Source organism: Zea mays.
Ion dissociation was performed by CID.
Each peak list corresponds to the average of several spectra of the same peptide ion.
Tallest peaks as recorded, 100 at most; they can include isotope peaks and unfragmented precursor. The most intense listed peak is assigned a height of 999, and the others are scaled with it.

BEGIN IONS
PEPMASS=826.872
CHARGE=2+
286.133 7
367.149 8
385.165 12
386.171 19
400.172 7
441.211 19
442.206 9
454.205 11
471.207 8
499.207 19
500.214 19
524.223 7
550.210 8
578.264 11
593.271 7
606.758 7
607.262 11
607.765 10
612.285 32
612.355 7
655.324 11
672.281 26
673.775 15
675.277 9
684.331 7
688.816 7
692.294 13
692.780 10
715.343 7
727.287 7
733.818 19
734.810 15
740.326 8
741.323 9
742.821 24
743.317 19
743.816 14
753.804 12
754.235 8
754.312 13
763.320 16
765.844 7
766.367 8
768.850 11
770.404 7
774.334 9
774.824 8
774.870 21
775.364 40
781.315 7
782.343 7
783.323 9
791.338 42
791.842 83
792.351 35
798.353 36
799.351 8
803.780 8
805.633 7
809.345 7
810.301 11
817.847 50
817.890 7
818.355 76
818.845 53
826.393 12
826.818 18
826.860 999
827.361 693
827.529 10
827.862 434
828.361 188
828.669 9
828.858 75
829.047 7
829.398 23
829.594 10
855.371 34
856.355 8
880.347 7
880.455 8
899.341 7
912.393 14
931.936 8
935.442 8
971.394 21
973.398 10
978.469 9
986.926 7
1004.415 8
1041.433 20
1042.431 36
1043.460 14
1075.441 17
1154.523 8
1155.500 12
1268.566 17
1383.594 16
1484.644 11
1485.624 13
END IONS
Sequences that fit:
1. APTN[Deamidated]NLADGGYHMYK (confidence 0.99)
Modifications: deamidation on N4
Matched intensity: 78%
Peak annotations:
y3 441.211
y4 578.264
y5 741.323
y9 1041.433
y10 1154.523
y11 1268.566
y12 1383.594
y12++ 692.294
y13 1484.644
y13++ 742.821
y14++ 791.338
b4 385.165
b5 499.207
b6 612.285
b8 798.353
b9 855.371
b10 912.393
b11 1075.441
b12++ 606.758
b13++ 672.281
b14++ 753.804
y13-H2O++ 733.818
y14-H2O++ 782.343
b4-H2O 367.149
b8-NH3 781.315
a5 471.207
precursor-H2O++ 817.847
precursor-NH3++ 818.355
precursor++ 826.860
y13++ isotope 743.317
y13++ 2nd isotope 743.816
b14++ isotope 754.312
b8 isotope 799.351
precursor-NH3++ isotope 818.845
precursor++ isotope 827.361
precursor++ 2nd isotope 827.862
precursor++ 3rd isotope 828.361
y13 isotope 1485.624